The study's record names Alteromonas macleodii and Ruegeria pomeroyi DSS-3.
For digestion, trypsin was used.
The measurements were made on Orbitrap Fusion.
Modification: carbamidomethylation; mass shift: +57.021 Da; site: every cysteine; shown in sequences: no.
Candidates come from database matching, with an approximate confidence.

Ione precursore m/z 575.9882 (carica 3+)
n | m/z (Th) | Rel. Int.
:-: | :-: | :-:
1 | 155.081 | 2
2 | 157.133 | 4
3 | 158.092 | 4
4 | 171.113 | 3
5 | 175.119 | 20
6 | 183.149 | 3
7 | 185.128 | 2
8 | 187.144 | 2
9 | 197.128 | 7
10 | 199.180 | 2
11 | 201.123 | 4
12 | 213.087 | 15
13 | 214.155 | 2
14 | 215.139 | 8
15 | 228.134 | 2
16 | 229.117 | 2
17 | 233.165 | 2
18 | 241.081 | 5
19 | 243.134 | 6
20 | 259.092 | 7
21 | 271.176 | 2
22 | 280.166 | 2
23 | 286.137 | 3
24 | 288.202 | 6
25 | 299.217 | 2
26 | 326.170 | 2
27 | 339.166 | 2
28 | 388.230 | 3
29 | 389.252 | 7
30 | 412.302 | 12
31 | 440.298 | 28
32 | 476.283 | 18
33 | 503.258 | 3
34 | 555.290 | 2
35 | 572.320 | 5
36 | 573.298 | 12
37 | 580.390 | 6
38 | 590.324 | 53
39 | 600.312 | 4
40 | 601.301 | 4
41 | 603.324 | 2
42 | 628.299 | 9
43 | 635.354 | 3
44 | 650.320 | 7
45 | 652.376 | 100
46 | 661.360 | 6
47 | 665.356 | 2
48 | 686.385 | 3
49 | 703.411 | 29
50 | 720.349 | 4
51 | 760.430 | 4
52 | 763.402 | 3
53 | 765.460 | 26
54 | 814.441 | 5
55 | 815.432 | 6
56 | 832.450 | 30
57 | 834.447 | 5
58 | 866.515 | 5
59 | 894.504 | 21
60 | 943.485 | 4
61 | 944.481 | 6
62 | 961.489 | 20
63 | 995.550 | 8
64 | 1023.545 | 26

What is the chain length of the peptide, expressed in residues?
15 residues long.

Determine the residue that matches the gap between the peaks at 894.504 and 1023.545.
Here the gap is 129.041, a match for glutamate (E) with its residue mass of 129.043.

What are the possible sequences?
RGLLPDIEEINSTLR
Reliability: 0.99
Other candidates: none

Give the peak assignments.
158.092 is y1-NH3; 171.113 is int(GL); 175.119 is y1; 187.144 is int(TL-CO); 197.128 is int(TL-H2O); 201.123 is int(DI-CO); 213.087 is int(PD); 215.139 is int(TL); 228.134 is int(IN); 229.117 is int(DI); 241.081 is int(EE-H2O); 243.134 is int(IE); 259.092 is int(EE); 271.176 is y2-NH3; 288.202 is y2; 299.217 is a3; 326.170 is int(LPD); 389.252 is y3; 412.302 is a4; 440.298 is b4; 476.283 is y4; 573.298 is y5-NH3; 590.324 is y5; 635.354 is b6-NH3; 652.376 is b6; 686.385 is y6-NH3; 703.411 is y6; 765.460 is b7; 814.441 is y7-H2O; 815.432 is y7-NH3; 832.450 is y7; 894.504 is b8; 943.485 is y8-H2O; 961.489 is y8; 995.550 is a9; 1023.545 is b9

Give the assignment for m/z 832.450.
The signal at m/z 832.450 corresponds to y7, namely the last 7 residues (EINSTLR), charge 1+.

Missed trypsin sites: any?
1 missed, following R1.

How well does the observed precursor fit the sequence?
m/z (calc) = 575.9880; error = +0.4 ppm.